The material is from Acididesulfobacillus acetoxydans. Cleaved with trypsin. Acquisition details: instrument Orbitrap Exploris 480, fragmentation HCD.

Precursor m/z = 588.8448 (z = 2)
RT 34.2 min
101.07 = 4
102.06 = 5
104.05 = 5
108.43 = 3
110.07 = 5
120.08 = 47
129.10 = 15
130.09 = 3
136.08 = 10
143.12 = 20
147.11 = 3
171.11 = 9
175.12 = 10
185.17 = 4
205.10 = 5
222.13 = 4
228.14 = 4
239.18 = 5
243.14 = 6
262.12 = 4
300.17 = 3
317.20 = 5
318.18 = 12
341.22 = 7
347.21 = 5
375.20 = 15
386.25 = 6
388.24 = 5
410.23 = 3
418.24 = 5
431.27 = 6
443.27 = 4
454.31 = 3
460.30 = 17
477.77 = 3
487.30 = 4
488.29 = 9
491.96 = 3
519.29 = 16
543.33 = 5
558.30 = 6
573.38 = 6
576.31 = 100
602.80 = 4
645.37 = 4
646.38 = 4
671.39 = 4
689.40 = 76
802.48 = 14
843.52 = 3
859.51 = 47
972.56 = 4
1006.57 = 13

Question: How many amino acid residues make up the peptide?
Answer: Length: 12 residues.

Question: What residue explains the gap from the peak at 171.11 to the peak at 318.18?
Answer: Gap 147.07: phenylalanine (F), residue mass 147.07.

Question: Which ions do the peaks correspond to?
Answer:
120.08 → immonium F
143.12 → a2
171.11 → b2
175.12 → y1
205.10 → FG internal
300.17 → b3-H2O
317.20 → y3
318.18 → b3
341.22 → GLLG internal
347.21 → a4
375.20 → b4
418.24 → y4
431.27 → LFGL internal
460.30 → a5
488.29 → b5
519.29 → y5
558.30 → y6-H2O
576.31 → y6
671.39 → y7-H2O
689.40 → y7
802.48 → y8
859.51 → y9
1006.57 → y10

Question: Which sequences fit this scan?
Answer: GLFGLLGTTAAR (almost certain)

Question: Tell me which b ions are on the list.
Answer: b2, b3, b4 and b5.

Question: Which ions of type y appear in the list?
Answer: y1, y3, y4, y5, y6, y7, y8, y9 and y10.

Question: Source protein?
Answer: RNA-binding protein KhpB (khpB, A0A8S0W1S5), residues 41 to 52.